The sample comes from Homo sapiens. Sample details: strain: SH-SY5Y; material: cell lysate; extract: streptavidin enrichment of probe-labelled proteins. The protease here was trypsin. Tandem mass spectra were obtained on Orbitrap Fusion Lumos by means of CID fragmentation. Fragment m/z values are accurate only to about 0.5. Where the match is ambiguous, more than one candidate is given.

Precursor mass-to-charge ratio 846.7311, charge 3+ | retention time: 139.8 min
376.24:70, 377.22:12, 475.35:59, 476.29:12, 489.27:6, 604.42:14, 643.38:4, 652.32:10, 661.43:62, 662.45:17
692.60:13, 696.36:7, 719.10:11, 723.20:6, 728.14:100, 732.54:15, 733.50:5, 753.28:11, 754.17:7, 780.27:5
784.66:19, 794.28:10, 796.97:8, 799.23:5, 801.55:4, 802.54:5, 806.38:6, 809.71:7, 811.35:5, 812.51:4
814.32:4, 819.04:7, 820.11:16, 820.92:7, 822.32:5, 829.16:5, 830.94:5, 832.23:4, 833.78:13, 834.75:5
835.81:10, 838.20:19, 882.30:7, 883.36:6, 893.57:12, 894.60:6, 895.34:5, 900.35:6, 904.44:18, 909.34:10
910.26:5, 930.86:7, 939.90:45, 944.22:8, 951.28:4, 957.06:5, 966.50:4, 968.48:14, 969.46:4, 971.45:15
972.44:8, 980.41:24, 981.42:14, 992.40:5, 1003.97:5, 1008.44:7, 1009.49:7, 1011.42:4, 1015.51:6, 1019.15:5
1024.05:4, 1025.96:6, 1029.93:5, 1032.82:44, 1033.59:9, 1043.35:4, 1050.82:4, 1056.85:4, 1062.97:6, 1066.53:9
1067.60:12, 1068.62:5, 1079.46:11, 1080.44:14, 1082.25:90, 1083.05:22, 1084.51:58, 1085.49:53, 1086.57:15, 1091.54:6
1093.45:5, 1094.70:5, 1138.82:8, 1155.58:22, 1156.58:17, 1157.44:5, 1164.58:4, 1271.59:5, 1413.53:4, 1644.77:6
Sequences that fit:
1. DFPEYTFAIADEEDYAGEVK(tmt): almost certain
Calculated mass: 2537.1689 Da
Share of listed intensity explained: 57%
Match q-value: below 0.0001
From protein: Protein disulfide-isomerase A4 (PDIA4, P13667)
Residues whose order the peaks leave open: D1-F2, P3-E4, D11-D14
Ions assigned: {"376.24": "y1", "475.35": "y2", "604.42": "y3", "661.43": "y4", "732.54": "y5", "692.60": "y10²⁺", "728.14": "y11²⁺", "784.66": "y12²⁺", "820.11": "y13²⁺", "893.57": "y14²⁺", "944.22": "y15²⁺", "1138.82": "y18²⁺", "489.27": "b4", "652.32": "b5", "753.28": "b6", "900.35": "b7", "971.45": "b8", "1084.51": "b9", "1155.58": "b10", "822.32": "b14²⁺", "1032.82": "b18²⁺", "1082.25": "b19²⁺", "643.38": "y4-H2O", "719.10": "y11-H2O²⁺", "1066.53": "b9-H2O", "377.22": "y1 iso1", "476.29": "y2 iso1", "662.45": "y4 iso1", "733.50": "y5 iso1", "754.17": "b6 iso1", "972.44": "b8 iso1", "1156.58": "b10 iso1"}